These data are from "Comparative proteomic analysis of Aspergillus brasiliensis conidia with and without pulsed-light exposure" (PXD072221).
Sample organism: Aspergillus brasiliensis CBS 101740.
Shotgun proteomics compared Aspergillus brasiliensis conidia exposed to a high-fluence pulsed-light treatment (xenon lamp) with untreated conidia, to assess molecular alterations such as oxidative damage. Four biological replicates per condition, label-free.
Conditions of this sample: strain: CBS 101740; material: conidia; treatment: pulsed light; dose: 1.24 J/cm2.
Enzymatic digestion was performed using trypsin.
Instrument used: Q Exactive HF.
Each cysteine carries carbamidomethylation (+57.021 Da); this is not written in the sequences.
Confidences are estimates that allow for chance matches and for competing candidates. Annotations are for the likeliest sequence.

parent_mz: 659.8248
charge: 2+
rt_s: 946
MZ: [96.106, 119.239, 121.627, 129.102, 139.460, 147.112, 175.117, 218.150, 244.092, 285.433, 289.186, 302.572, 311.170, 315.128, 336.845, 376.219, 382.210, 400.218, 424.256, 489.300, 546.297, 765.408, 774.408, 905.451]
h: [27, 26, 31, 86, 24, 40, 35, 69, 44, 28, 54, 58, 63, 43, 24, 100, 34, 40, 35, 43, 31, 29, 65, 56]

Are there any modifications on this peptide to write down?
No, nothing to report.

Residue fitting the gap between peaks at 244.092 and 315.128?
Measured gap 71.036 versus residue mass 71.037: a match to alanine (A).

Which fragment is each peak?
129.102 → y1-18
774.408 → y7
905.451 → y8
244.092 → b3
315.128 → b4
147.112 → y1
546.297 → y5

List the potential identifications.
DAGAVMVEGGREK, 0.99